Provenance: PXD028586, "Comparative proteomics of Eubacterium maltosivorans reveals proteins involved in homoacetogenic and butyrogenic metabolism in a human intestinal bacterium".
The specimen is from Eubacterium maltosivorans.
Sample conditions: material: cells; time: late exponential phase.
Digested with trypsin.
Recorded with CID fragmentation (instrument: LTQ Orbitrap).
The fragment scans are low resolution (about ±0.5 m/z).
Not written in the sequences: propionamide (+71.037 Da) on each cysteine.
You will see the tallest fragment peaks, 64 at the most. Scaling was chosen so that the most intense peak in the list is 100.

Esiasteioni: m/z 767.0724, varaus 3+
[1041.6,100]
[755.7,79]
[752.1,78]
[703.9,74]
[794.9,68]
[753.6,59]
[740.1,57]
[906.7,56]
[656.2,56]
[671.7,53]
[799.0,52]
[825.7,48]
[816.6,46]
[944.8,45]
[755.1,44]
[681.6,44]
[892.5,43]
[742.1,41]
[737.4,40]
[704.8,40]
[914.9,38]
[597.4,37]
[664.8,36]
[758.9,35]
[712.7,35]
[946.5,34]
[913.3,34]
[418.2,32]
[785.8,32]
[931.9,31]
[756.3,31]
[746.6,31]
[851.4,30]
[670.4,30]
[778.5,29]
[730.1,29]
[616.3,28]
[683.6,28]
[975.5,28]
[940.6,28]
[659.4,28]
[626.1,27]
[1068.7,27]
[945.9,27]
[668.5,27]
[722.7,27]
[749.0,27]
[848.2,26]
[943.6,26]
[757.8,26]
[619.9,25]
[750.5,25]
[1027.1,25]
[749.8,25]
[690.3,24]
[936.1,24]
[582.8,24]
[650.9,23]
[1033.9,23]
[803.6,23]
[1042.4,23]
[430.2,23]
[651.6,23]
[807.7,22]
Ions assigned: y(6) = 703.9; y(14)++ = 794.9; b(7) = 825.7; y(7) = 816.6; y(8) = 944.8; y(6) iso1 = 704.8; b(6) = 712.7; b(16)++ = 913.3; y(15)++ = 851.4; b(8) = 940.6; b(9) = 1068.7; y(8) iso1 = 945.9; b(7)-H2O = 807.7
Peptide call: AFDHQLLDQSAEKIVETAKR (almost certain)
Modified residues: none
Calculated monoisotopic mass: 2298.1968 Da
Precursor error: -0.6 ppm
Explained intensity: 22%
Backbone bonds with an ion: 9 of 19
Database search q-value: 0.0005
Taxon: Eubacterium maltosivorans